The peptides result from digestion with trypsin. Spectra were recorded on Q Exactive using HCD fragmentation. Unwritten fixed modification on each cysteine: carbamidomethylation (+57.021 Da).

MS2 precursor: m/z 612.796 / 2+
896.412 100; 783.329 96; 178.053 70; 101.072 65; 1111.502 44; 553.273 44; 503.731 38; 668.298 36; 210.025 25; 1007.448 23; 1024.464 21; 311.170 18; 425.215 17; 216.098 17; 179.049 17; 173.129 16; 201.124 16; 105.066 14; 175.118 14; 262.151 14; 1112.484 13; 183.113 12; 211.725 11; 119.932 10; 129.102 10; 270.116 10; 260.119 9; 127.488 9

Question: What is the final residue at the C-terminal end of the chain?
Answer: Arginine, R.

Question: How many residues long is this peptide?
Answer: 10 residues in total.

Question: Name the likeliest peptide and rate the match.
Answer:
* LSQLDDQYSR, 0.99

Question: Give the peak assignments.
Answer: immonium Q at 101.072 | a2 at 173.129 | y1 at 175.118 | b2-H2O at 183.113 | b2 at 201.124 | SQ internal at 216.098 | y2 at 262.151 | b3-H2O at 311.170 | y3 at 425.215 | y8-H2O(2+) at 503.731 | y4 at 553.273 | y5 at 668.298 | y6 at 783.329 | y7 at 896.412 | y8-NH3 at 1007.448 | y8 at 1024.464 | y9 at 1111.502

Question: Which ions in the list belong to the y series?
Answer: y1, y2, y3, y4, y5, y6, y7, y8 and y9.